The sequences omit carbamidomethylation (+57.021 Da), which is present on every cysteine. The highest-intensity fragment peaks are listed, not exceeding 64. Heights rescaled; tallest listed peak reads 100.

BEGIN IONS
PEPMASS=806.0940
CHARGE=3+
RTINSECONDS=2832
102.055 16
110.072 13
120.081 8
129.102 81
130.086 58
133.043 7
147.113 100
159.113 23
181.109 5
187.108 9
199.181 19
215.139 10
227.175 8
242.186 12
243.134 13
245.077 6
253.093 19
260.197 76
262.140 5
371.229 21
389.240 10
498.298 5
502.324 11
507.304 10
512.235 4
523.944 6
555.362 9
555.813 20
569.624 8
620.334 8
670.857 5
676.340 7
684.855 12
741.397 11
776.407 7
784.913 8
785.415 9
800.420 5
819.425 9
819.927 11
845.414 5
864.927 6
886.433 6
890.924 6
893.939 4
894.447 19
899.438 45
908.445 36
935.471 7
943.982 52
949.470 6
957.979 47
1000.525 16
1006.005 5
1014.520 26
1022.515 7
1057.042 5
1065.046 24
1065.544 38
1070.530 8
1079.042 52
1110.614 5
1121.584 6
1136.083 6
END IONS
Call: LLTARHFRDEELSCSVLELK [0.99]
Modified residues: only the fixed ones | Mass error: +0.9 ppm | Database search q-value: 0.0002 | Protein match: Serine (or cysteine) peptidase inhibitor, clade A, member 3K (Serpina3k, A0A0R4J0I1) | Protein's organism: Mus musculus | Order taken from the database: T3-R5, H6-R8
Marked peaks:
  147.11 y1
  260.20 y2
  389.24 y3
  502.32 y4
  227.18 b2
  555.36 b5
  498.30 b8(2+)
  1110.61 b9
  555.81 b9(2+)
  620.33 b10(2+)
  684.86 b11(2+)
  741.40 b12(2+)
  784.91 b13(2+)
  864.93 b14(2+)
  908.45 b15(2+)
  957.98 b16(2+)
  1014.52 b17(2+)
  1079.04 b18(2+)
  129.10 y1-H2O
  130.09 y1-NH3
  242.19 y2-H2O
  371.23 y3-H2O
  676.34 b11-NH3(2+)
  899.44 b15-H2O(2+)
  949.47 b16-NH3(2+)
  1006.01 b17-NH3(2+)
  1070.53 b18-NH3(2+)
  199.18 a2
  800.42 precursor-NH3(3+)
  159.11 int. SV-CO
  187.11 int. SV
  215.14 int. LT
  243.13 int. EL
  245.08 int. DE
  102.06 Imm-E
  110.07 Imm-H
  120.08 Imm-F
  133.04 Imm-C(cam)
  785.42 b13(2+)+i

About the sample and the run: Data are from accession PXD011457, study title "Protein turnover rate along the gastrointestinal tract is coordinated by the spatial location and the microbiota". Origin (species): Mus musculus. Recorded for this sample: treatment: germ-free. The enzyme used for digestion was trypsin. The fragments were produced by HCD.